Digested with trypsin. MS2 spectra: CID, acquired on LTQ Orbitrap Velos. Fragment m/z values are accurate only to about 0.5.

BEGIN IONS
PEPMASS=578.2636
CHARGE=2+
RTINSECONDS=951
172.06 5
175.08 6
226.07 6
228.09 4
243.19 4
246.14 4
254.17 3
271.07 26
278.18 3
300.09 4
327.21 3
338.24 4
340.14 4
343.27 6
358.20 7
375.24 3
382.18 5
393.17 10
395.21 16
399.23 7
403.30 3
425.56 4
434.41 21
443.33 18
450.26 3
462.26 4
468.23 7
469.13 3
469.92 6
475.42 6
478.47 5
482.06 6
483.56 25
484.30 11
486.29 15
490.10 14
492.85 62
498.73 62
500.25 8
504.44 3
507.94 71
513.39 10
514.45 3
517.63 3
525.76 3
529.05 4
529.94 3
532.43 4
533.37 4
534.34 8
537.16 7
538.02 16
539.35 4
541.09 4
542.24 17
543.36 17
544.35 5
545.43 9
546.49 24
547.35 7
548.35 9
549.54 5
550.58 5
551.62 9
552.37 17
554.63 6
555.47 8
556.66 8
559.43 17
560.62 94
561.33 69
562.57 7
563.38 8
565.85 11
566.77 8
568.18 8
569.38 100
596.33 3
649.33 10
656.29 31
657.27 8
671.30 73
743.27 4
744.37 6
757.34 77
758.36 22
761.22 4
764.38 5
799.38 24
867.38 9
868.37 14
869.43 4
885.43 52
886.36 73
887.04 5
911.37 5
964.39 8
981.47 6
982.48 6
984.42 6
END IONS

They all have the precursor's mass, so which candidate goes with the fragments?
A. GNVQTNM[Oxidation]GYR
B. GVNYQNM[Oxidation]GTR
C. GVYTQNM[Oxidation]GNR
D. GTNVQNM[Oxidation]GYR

GNVQTNM[Oxidation]GYR, listed as A.

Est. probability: 99%
Peak identities: 569.38 precursor-H2O^2, 757.34 y6, 492.85 y8^2, 885.43 y7, 656.29 y5, 271.07 b3, 758.36 y6+i, 443.33 y7^2, 542.24 y4, 395.21 y3, 868.37 y7-NH3, 867.38 y7-H2O, 500.25 b5, 964.39 b9-NH3, 657.27 y5+i, 399.23 b4, 744.37 b7-NH3, 175.08 y1, 981.47 b9, 984.42 y8, 382.18 b4-NH3, 172.06 b2, 869.43 y7-NH3+i, 338.24 y2, 243.19 a3, 743.27 b7-H2O, 254.17 b3-NH3, 596.33 b6-H2O